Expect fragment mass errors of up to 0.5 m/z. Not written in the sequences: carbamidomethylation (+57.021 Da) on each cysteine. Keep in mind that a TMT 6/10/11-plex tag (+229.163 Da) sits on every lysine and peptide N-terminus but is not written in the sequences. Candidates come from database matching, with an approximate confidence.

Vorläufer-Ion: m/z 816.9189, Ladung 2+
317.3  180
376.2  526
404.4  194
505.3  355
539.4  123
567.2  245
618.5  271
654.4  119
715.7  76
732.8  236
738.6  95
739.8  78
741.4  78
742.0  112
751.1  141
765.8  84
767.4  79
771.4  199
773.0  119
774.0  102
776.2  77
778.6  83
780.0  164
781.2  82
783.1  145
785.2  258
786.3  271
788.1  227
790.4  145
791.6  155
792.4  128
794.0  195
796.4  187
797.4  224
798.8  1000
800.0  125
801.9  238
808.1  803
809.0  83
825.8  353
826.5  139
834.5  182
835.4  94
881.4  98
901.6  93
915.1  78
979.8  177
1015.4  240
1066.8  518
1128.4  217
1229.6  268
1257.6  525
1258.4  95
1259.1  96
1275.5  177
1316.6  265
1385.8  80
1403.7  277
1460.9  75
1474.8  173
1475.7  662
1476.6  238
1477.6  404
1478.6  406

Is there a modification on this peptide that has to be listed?
None to report.

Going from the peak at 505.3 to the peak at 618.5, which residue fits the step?
A gap of 113.2 fits leucine or isoleucine (L/I), residue mass 113.1.

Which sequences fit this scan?
- SSYSCSNLEK (high)

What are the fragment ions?
m/z 505.3: y2
m/z 618.5: y3
m/z 1229.6: y8
m/z 1316.6: y9
m/z 317.3: b1
m/z 567.2: b3
m/z 654.4: b4
m/z 1015.4: b7
m/z 1128.4: b8
m/z 1257.6: b9
m/z 796.4: b5-H2O
m/z 539.4: a3
m/z 786.3: a5
m/z 376.2: y1 or a2
m/z 808.1: p-H2O^2

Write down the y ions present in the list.
y2, y3, y8 and y9.